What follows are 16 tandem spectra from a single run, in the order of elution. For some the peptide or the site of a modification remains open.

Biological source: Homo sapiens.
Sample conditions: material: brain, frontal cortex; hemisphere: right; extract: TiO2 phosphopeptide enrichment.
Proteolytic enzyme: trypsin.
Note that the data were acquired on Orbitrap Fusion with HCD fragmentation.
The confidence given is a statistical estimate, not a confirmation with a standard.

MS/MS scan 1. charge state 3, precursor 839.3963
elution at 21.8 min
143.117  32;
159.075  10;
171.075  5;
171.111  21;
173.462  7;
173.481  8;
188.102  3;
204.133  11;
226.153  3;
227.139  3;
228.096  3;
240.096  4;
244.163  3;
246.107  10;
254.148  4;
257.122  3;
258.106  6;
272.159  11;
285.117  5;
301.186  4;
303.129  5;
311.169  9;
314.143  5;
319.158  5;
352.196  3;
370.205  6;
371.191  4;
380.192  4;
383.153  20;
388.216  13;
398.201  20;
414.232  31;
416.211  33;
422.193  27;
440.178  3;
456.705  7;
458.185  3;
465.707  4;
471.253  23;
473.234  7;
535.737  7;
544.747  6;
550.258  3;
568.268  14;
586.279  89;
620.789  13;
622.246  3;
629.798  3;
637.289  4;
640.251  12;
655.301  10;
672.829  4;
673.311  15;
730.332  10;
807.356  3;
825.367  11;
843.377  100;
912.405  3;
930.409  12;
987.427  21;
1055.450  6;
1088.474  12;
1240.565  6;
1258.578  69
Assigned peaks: no ion series assigned
Candidate peptides:
* C(cam)SQNIT(ph)ETQESLSSLNRELVK	unlikely, 10%
* VVHLLGSEQQS(ph)SVQLWVS(ph)FGR	unlikely, 10%
* VVHLLGSEQQSS(ph)VQLWVS(ph)FGR	unlikely, 10%

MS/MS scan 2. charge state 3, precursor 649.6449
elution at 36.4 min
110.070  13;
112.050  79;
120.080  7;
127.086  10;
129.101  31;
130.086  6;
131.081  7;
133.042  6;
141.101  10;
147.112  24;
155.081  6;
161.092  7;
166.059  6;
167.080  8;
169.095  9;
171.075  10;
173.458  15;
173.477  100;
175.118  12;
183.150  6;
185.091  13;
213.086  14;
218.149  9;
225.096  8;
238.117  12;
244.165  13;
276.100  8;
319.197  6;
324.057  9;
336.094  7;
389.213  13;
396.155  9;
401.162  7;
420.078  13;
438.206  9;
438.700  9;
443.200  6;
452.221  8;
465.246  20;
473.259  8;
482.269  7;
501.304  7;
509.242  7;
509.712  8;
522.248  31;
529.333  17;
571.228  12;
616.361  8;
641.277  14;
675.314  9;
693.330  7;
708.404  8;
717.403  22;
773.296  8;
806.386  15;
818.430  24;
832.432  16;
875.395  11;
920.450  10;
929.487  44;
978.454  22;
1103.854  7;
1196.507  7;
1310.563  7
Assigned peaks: imm H at 110.07 | y_1-H2O at 129.10 | y_1-NH3 at 130.09 | y_1 at 147.11 | y_2 at 218.15 | y_3 at 319.20 | b_7^2+ at 396.16 | int. PDTS at 401.16 | y_9^2+ at 465.25 | b_5-H3PO4 at 509.24 | b_9^2+ at 509.71 | y_5 at 529.33 | y_6 at 616.36 | b_7-H3PO4 at 693.33 | y_7 at 717.40 | b_7-H2O at 773.30 | y_8 at 832.43 | b_9-H3PO4 at 920.45 | y_9 at 929.49
Candidate peptides:
* KSHSS(ph)PSLNPDTSPITAK	possible, 60%
* KSHS(ph)SPSLNPDTSPITAK	unlikely, 15%
* KS(ph)HSSPSLNPDTSPITAK	unlikely, 15%
* KSHSSPS(ph)LNPDTSPITAK	unlikely, 10%
Too few site-determining ions to place the modification firmly.

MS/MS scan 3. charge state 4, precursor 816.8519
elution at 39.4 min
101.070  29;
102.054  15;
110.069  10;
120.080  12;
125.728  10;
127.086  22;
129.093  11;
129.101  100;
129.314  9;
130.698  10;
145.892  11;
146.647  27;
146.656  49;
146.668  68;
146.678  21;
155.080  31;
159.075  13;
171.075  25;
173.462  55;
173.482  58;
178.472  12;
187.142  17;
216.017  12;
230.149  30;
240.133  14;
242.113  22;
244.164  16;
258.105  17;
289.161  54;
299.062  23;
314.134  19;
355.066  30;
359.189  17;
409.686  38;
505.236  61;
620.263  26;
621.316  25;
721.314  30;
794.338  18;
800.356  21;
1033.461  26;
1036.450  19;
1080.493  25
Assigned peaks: imm Q at 101.07 | imm E at 102.05 | b_2 at 230.15 | y_3 at 289.16 | int. PTD at 314.13 | b_3 at 359.19 | y_8^2+ at 409.69 | y_5 at 505.24 | y_6 at 620.26 | b_5 at 621.32 | y_7 at 721.31 | y_8-H2O at 800.36 | y_10 at 1033.46
Candidate peptides:
* TKEYVS(ph)NDAAQSDDEEKLQSQPTDTDGGR	possible, 45%
* TKEYVSNDAAQS(ph)DDEEKLQSQPTDTDGGR	unlikely, 35%
Too few site-determining ions to place the modification firmly.

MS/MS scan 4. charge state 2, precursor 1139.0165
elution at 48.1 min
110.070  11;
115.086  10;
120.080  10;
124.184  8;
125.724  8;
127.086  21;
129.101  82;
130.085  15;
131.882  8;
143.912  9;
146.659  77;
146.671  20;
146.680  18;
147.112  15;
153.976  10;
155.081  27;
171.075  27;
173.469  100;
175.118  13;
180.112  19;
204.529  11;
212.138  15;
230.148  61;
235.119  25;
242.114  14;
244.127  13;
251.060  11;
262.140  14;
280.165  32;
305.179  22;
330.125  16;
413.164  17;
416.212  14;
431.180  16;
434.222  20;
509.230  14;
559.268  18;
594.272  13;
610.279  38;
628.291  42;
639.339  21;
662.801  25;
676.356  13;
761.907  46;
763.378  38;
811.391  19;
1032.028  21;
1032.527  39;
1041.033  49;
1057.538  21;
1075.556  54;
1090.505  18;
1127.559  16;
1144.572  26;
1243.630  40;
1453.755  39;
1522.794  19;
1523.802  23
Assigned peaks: y_1-H2O at 129.10 | y_1-NH3 at 130.09 | y_1 at 147.11 | y_2-H2O at 230.15 | y_3 at 305.18 | b_3 at 330.13 | b_4-H2O at 413.16 | y_4-H2O at 416.21 | b_4 at 431.18 | y_4 at 434.22 | b_5 at 559.27 | b_6-H3PO4 at 628.29 | y_12-NH3^2+ at 662.80 | y_6 at 676.36 | y_7 at 763.38 | y_10-H2O at 1057.54 | y_10 at 1075.56 | y_11-H3PO4 at 1144.57 | y_12-H3PO4 at 1243.63
Candidate peptides:
* EAETKS(ph)PLVS(ph)PSKSLEEGTK	confident, 98%
Modifications: phosphorylation on S6 and phosphorylation on S10

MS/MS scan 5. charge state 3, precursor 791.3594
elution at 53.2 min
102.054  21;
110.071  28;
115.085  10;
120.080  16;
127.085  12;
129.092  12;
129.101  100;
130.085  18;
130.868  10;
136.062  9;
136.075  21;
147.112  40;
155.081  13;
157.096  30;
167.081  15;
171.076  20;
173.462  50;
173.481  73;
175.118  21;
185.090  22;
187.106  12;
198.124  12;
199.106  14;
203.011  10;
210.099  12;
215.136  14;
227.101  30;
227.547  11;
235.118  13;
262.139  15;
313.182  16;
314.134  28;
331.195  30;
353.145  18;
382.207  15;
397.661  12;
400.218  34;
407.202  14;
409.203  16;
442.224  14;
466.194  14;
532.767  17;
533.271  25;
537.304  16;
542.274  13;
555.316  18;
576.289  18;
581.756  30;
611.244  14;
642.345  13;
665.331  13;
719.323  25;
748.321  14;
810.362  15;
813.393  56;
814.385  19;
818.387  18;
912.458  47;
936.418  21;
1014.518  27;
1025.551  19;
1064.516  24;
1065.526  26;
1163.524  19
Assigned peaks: imm E at 102.05 | y_1-H2O at 129.10 | y_1-NH3 at 130.09 | y_1 at 147.11 | a_2 at 157.10 | b_2-H2O at 167.08 | b_2 at 185.09 | y_3-H2O at 313.18 | b_3 at 314.13 | y_3 at 331.20 | y_4-H3PO4 at 400.22 | b_7^2+ at 407.20 | b_4 at 442.22 | b_5-H2O at 537.30 | b_5 at 555.32 | y_11-H3PO4^2+ at 581.76 | y_7 at 810.36 | b_7 at 813.39 | b_8 at 912.46 | y_9-H3PO4 at 936.42 | b_9 at 1025.55
Candidate peptides:
* SPEKIEEVLSPEGS(ph)PSKS(ph)PSK	probable, 90%
* SPEKIEEVLSPEGSPS(ph)KS(ph)PSK	unlikely, 5%
Too few site-determining ions to place the modification firmly.
Modifications: phosphorylation on S14 and phosphorylation on S18

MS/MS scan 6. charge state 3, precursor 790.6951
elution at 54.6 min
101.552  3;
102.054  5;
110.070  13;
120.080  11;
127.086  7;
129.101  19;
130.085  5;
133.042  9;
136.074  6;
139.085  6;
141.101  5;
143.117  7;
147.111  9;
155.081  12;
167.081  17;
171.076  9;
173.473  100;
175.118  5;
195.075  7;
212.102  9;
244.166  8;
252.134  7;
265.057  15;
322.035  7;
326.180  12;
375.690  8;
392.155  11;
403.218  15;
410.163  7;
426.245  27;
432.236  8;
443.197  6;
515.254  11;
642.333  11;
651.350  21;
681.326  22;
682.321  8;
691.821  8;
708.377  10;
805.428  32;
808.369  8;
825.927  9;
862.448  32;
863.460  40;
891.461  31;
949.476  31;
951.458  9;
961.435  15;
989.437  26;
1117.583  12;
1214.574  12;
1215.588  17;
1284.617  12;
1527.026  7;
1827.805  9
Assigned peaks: y_1 at 175.12 | int. GPG at 212.10 | int. PGP at 252.13 | y_7^2+ at 326.18 | y_9^2+ at 403.22 | y_4 at 426.25 | b_5 at 515.25 | y_15-H3PO4^2+ at 642.33 | y_7 at 651.35 | b_7-H3PO4 at 681.33 | y_8 at 708.38 | y_9 at 805.43 | y_10 at 862.45 | b_9-H3PO4 at 891.46 | y_11 at 949.48 | b_9 at 989.44 | y_13 at 1117.58
Candidate peptides:
* SRSPSPS(ph)PLPS(ph)PASGPGPGAPGPR	probable, 85%
Modifications: phosphorylation on S7 and phosphorylation on S11

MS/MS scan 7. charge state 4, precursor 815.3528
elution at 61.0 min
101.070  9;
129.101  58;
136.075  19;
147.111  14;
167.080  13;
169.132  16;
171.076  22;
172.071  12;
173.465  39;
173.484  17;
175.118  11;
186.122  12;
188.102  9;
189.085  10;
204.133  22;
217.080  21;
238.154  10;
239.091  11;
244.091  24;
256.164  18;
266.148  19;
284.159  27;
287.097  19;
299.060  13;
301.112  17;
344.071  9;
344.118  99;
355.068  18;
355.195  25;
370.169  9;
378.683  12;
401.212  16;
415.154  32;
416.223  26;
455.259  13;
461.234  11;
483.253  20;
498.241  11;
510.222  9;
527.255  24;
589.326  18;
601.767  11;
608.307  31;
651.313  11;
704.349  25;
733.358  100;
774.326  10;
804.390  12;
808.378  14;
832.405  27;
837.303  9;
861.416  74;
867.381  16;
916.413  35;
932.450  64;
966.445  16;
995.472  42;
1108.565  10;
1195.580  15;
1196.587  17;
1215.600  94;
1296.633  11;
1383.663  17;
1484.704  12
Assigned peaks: imm Q at 101.07 | y_1-H2O at 129.10 | imm Y at 136.08 | y_1 at 147.11 | y_2-H2O at 186.12 | y_2 at 204.13 | int. PVS-H2O at 266.15 | int. PVS at 284.16 | b_8-H3PO4^2+ at 370.17 | b_4 at 401.21 | y_4 at 461.23 | y_8^2+ at 498.24 | b_6-H3PO4 at 527.26 | y_5 at 589.33 | y_6 at 704.35 | y_14^2+ at 808.38 | y_7 at 832.41 | b_8 at 837.30 | b_9-H3PO4 at 867.38 | y_16^2+ at 916.41 | b_10-H3PO4 at 966.45 | y_8 at 995.47 | y_9 at 1108.57 | y_10 at 1195.58 | y_10 isotope at 1196.59 | y_11 at 1296.63 | y_12 at 1383.66 | y_13 at 1484.70
Candidate peptides:
* SGKQGS(ph)PDQVS(ph)PVSEMTSTSLYQDKQEGK	probable, 95%
Modifications: phosphorylation on S6 and phosphorylation on S11

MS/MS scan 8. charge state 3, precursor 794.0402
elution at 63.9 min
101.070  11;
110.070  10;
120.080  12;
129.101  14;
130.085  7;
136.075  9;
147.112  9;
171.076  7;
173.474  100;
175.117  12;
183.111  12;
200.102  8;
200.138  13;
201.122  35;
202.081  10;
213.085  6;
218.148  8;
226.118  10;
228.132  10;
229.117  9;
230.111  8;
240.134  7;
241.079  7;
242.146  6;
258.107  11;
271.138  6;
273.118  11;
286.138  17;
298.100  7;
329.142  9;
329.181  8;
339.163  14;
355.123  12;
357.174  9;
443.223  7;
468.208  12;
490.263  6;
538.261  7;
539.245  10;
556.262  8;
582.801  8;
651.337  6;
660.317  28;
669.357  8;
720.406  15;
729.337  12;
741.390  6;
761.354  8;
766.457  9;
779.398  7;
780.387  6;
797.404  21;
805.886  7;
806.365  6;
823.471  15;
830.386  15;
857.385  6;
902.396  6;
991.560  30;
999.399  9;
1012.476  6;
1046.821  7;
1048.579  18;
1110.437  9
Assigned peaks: a_1 at 101.07 | y_1-H2O at 129.10 | y_1-NH3 at 130.09 | y_1 at 147.11 | a_2 at 200.14 | y_2-NH3 at 201.12 | y_2 at 218.15 | b_2 at 228.13 | int. IAG at 242.15 | int. AAQ at 271.14 | int. SNA at 273.12 | int. QEA at 329.14 | y_3-H2O at 329.18 | b_3-NH3 at 339.16 | int. VQE at 357.17 | b_4-NH3 at 468.21 | b_5-H2O at 538.26 | b_5-NH3 at 539.25 | b_5 at 556.26 | b_6-H2O at 651.34 | y_6 at 660.32 | b_6 at 669.36 | y_7-H3PO4 at 729.34 | b_8-H2O at 779.40 | b_8-NH3 at 780.39 | b_8 at 797.40 | y_8-H3PO4 at 830.39 | y_9 at 999.40 | y_10-NH3 at 1110.44
Candidate peptides:
* QVQEAIAGISNAAQATS(ph)PTDEAK	probable, 85%
Modifications: phosphorylation on S17

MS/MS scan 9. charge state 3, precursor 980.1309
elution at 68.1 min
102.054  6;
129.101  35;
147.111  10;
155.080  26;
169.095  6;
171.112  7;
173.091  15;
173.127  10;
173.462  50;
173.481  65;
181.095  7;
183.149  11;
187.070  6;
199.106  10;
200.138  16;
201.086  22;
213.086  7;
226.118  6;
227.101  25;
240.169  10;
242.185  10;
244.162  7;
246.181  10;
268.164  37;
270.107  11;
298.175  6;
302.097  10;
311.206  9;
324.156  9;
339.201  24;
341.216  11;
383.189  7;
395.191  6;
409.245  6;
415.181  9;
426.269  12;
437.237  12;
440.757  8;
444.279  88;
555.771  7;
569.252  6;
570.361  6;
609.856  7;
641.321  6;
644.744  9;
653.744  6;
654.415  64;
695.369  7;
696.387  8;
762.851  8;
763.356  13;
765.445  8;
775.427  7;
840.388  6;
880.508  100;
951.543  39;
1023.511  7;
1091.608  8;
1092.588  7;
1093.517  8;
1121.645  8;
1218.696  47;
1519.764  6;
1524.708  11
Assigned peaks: imm E at 102.05 | y_1-H2O at 129.10 | y_1 at 147.11 | int. PG at 155.08 | int. AP at 169.10 | int. LG at 171.11 | a_2 at 173.09 | int. PT-H2O at 181.10 | int. GE at 187.07 | int. PT at 199.11 | b_2 at 201.09 | int. DP at 213.09 | int. PE at 227.10 | int. LK at 242.19 | y_2 at 246.18 | int. PGL at 268.16 | int. DPG at 270.11 | int. PTV at 298.18 | int. GED at 302.10 | int. PEP at 324.16 | int. PGLA at 339.20 | int. DPGL at 383.19 | int. APEP at 395.19 | int. PLPT at 409.25 | int. LGED at 415.18 | y_4-H2O at 426.27 | int. PEPL at 437.24 | y_8^2+ at 440.76 | y_4 at 444.28 | b_5 at 570.36 | y_12^2+ at 609.86 | b_11-H2O^2+ at 644.74 | b_11^2+ at 653.74 | y_6 at 654.42 | b_7-H3PO4 at 696.39 | y_7-H2O at 765.45 | y_8 at 880.51 | y_9 at 951.54 | y_11 at 1121.65 | y_12 at 1218.70 | y_15 at 1519.76
Candidate peptides:
* AELKKGS(ph)SEES(ph)LGEDPGLAPEPLPTVK	unlikely, 30%
* AELKKGSS(ph)EES(ph)LGEDPGLAPEPLPTVK	unlikely, 30%
* AELKKGS(ph)S(ph)EESLGEDPGLAPEPLPTVK	unlikely, 25%
Too few site-determining ions to place the modification firmly.

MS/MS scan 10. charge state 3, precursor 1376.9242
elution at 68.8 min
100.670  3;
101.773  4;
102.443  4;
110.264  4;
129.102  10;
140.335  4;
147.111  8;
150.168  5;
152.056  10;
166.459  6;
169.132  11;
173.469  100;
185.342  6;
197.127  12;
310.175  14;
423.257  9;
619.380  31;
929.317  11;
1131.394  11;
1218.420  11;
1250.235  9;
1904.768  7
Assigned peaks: y_1-H2O at 129.10 | y_1 at 147.11 | y_2 at 310.18 | y_3 at 423.26 | y_5 at 619.38 | b_8 at 929.32 | b_10 at 1131.39 | b_11 at 1218.42
Candidate peptides:
* IC(cam)DGHGC(cam)EAMSPSSSAAPVSSGLQS(ph)PTGDDVDEQPVIYK	unlikely, 30%
* IC(cam)DGHGC(cam)EAMSPSSSAAPVS(ph)SGLQSPTGDDVDEQPVIYK	unlikely, 5%
* IC(cam)DGHGC(cam)EAMSPSSSAAPVSS(ph)GLQSPTGDDVDEQPVIYK	unlikely, 5%
Too few site-determining ions to place the modification firmly.

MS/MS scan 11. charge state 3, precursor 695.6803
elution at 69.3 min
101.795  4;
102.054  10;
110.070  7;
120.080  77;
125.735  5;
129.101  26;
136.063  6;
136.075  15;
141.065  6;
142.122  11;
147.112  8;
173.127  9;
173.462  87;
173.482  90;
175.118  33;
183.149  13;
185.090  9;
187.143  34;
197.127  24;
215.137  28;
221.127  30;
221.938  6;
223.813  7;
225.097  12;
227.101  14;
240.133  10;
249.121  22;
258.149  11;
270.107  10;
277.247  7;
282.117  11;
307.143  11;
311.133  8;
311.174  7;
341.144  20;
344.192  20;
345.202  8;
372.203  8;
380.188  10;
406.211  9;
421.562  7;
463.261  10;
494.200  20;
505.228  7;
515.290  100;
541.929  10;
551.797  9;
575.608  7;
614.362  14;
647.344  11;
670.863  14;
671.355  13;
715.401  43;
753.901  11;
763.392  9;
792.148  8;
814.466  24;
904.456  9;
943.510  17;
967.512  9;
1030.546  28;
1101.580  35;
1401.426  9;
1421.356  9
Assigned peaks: imm E at 102.05 | imm F at 120.08 | y_1 at 175.12 | int. PS at 185.09 | a_2 at 187.14 | b_2-H2O at 197.13 | b_2 at 215.14 | int. TF-CO at 221.13 | int. TF at 249.12 | y_4^2+ at 258.15 | b_3-H2O at 344.19 | b_4 at 463.26 | y_4 at 515.29 | y_5 at 614.36 | b_6 at 647.34 | y_13-H3PO4^2+ at 670.86 | y_6 at 715.40 | y_7 at 814.47 | y_8 at 943.51 | y_9 at 1030.55 | y_10 at 1101.58
Candidate peptides:
* ITFTPSS(ph)GIASEVTVPKDR	probable, 85%
* ITFTPS(ph)SGIASEVTVPKDR	unlikely, 10%
* ITFT(ph)PSSGIASEVTVPKDR	unlikely, 5%
Too few site-determining ions to place the modification firmly.
Modifications: phosphorylation on S7

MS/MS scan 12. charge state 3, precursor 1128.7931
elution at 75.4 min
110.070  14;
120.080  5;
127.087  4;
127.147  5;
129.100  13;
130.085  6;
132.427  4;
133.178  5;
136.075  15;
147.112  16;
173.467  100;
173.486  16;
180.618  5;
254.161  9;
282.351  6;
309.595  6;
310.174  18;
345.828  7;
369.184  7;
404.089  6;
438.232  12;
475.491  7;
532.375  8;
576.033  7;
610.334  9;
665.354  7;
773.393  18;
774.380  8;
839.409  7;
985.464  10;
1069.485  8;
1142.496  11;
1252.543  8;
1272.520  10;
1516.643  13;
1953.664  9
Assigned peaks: imm H at 110.07 | y_1-H2O at 129.10 | y_1-NH3 at 130.09 | imm Y at 136.08 | y_1 at 147.11 | b_2 at 254.16 | y_2 at 310.17 | b_3 at 369.18 | y_4 at 438.23 | b_5 at 610.33 | y_6 at 665.35 | b_6 at 773.39 | b_8 at 985.46 | y_11-H3PO4 at 1252.54 | b_13 at 1516.64
Candidate peptides:
* RPDIQYPDATDEDITS(ph)HMES(ph)EELNGAYK	possible, 55%
* RPDIQYPDATDEDIT(ph)SHMES(ph)EELNGAYK	unlikely, 30%
Too few site-determining ions to place the modification firmly.

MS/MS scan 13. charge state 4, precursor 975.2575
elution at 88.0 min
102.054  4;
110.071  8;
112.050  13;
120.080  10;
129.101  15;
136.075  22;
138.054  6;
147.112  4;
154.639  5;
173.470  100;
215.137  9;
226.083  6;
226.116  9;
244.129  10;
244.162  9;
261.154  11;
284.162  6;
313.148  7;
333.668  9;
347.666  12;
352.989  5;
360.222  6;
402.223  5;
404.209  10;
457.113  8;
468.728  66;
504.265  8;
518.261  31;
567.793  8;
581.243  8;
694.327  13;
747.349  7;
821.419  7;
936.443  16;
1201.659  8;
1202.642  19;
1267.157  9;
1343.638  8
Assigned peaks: imm E at 102.05 | imm H at 110.07 | y_1-H2O at 129.10 | y_1 at 147.11 | y_2-NH3 at 244.13 | y_2 at 261.15 | b_6^2+ at 347.67 | y_3 at 360.22 | b_7^2+ at 404.21 | b_8^2+ at 468.73 | b_9^2+ at 518.26 | b_10^2+ at 567.79 | b_5 at 581.24 | b_6 at 694.33 | b_8 at 936.44 | y_21^2+ at 1201.66 | y_22^2+ at 1267.16
Candidate peptides:
* DGRDHIIEVVGSSMPLIGDHQDEDKQLIVELVVNK	probable, 90%
Modifications: none

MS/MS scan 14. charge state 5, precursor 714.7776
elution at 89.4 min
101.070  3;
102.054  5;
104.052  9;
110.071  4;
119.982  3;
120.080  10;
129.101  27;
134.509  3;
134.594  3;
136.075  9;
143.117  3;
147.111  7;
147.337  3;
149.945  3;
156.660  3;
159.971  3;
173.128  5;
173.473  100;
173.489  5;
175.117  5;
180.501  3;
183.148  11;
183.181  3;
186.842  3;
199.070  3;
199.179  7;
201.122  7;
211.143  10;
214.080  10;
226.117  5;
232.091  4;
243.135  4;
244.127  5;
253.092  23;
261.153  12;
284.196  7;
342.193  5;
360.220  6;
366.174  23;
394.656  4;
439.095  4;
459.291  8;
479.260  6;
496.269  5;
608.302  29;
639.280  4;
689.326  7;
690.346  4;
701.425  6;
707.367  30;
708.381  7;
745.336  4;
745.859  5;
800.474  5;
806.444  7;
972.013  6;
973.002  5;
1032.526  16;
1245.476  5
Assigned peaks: imm Q at 101.07 | imm E at 102.05 | imm M at 104.05 | imm H at 110.07 | y_1-H2O at 129.10 | y_1 at 147.11 | int. GSS-H2O at 214.08 | int. GSS at 232.09 | y_2-NH3 at 244.13 | b_2 at 253.09 | y_2 at 261.15 | int. LIG at 284.20 | y_3 at 360.22 | b_3 at 366.17 | y_4 at 459.29 | b_4 at 479.26 | b_5 at 608.30 | y_6 at 701.43 | b_6 at 707.37 | y_7 at 800.47 | b_7 at 806.44
Candidate peptides:
* DHIIEVVGSSMPLIGDHQDEDKQLIVELVVNK	probable, 90%
Modifications: none

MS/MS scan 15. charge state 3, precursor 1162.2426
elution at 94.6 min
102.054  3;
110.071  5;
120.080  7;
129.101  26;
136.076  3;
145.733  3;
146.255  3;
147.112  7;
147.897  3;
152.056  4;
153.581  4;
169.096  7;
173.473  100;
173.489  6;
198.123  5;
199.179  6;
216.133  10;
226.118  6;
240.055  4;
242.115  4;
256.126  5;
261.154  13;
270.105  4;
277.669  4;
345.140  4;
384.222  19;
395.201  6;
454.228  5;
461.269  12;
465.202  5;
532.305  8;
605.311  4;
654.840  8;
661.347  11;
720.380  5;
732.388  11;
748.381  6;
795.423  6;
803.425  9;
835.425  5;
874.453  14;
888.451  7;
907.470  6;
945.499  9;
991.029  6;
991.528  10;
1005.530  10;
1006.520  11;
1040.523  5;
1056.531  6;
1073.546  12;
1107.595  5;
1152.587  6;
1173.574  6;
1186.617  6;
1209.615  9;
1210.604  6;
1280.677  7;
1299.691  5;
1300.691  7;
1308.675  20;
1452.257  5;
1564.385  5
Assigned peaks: imm E at 102.05 | imm H at 110.07 | imm F at 120.08 | y_1-H2O at 129.10 | y_1 at 147.11 | a_2 at 199.18 | int. PAS at 256.13 | y_2 at 261.15 | int. PASK at 384.22 | int. HSAV at 395.20 | y_4 at 461.27 | y_5 at 532.31 | b_12-H3PO4^2+ at 605.31 | b_13-H3PO4^2+ at 654.84 | y_6 at 661.35 | y_7 at 732.39 | b_7-H3PO4 at 748.38 | y_8 at 803.43 | b_8-H3PO4 at 835.43 | y_9 at 874.45 | y_10 at 945.50 | y_20-H3PO4^2+ at 991.03 | y_20-H3PO4^2+ isotope at 991.53 | b_10-H3PO4 at 1005.53 | y_11-NH3 at 1056.53 | y_11 at 1073.55 | b_11-H3PO4 at 1152.59 | y_12 at 1186.62 | b_12-H3PO4 at 1209.62 | b_13-H3PO4 at 1308.68
Candidate peptides:
* ILS(ph)DVTHSAVFGVPASKS(ph)TQLLQAAAAEASLNK	unlikely, 20%
* ILS(ph)DVTHSAVFGVPAS(ph)KSTQLLQAAAAEASLNK	unlikely, 15%
* ILS(ph)DVTHSAVFGVPASKST(ph)QLLQAAAAEASLNK	unlikely, 10%
* ILSDVTHS(ph)AVFGVPASKS(ph)TQLLQAAAAEASLNK	unlikely, 10%
Too few site-determining ions to place the modification firmly.

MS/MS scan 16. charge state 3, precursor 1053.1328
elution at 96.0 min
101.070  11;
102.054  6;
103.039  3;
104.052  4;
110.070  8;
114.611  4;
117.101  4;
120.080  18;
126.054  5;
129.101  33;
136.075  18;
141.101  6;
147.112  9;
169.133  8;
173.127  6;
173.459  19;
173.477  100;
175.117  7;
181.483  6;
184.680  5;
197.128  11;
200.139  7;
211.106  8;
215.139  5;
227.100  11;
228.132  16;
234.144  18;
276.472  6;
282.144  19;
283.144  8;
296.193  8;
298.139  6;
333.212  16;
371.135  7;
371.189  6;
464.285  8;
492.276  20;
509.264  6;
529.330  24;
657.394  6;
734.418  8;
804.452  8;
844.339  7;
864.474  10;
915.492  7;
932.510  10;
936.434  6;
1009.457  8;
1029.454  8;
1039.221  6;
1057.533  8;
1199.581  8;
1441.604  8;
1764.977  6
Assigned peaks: imm Q at 101.07 | imm E at 102.05 | imm M at 104.05 | imm F at 120.08 | y_1-H2O at 129.10 | y_1 at 147.11 | a_2 at 200.14 | b_2-NH3 at 211.11 | b_2 at 228.13 | y_2 at 234.14 | int. PPS at 282.14 | int. PVV at 296.19 | y_3 at 333.21 | int. PPSPL at 492.28 | b_5 at 509.26 | y_5 at 529.33 | y_6 at 657.39 | y_7 at 804.45 | y_8-NH3 at 915.49 | y_8 at 932.51
Candidate peptides:
* VQPPSPLPSSMDSNS(ph)S(ph)PEEVQFQPVVSK	unlikely, 15%
* VQPPSPLPS(ph)SMDSNSS(ph)PEEVQFQPVVSK	unlikely, 15%
* VQPPSPLPSSMDS(ph)NSS(ph)PEEVQFQPVVSK	unlikely, 10%
* VQPPSPLPSS(ph)MDSNSS(ph)PEEVQFQPVVSK	unlikely, 10%
Too few site-determining ions to place the modification firmly.